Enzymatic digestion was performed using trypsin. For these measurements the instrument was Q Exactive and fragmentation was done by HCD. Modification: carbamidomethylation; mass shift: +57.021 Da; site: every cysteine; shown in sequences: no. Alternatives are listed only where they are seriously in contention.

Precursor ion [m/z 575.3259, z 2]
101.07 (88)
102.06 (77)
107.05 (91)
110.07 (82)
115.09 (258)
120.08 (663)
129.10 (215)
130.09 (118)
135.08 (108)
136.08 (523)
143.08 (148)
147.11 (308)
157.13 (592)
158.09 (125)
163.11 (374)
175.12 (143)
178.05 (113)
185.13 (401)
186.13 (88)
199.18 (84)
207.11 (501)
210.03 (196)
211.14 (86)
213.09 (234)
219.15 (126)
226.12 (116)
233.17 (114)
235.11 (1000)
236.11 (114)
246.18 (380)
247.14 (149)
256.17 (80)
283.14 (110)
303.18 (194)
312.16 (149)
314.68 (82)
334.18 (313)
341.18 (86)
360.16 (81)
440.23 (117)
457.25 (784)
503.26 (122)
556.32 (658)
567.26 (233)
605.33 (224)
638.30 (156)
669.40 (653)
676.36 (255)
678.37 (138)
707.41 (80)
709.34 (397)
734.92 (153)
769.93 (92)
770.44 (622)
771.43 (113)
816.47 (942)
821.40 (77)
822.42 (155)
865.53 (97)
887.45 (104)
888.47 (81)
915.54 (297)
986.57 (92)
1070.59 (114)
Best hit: YAVFIVPQGR (confidence 99%)
Modifications: none
Formula: C55H84N14O13
Calculated monoisotopic mass: 1148.6342 Da
Error: +2.6 ppm
Explained intensity: 48%
Bonds covered: 7 of 9
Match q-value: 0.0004
Observed mass: 1148.637 Da
Stretches of unproven order: P7-G9
Ion assignments: 175.12: y1+ | 457.25: y4+ | 556.32: y5+ | 669.40: y6+ | 816.47: y7+ | 915.54: y8+ | 986.57: y9+ | 235.11: b2+ | 334.18: b3+ | 158.09: y1-NH3+ | 440.23: y4-NH3+ | 207.11: a2+ | 219.15: internal-VF-CO | 226.12: internal-PQ | 247.14: internal-VF | 283.14: internal-PQG | 101.07: immonium Q | 120.08: immonium F | 136.08: immonium Y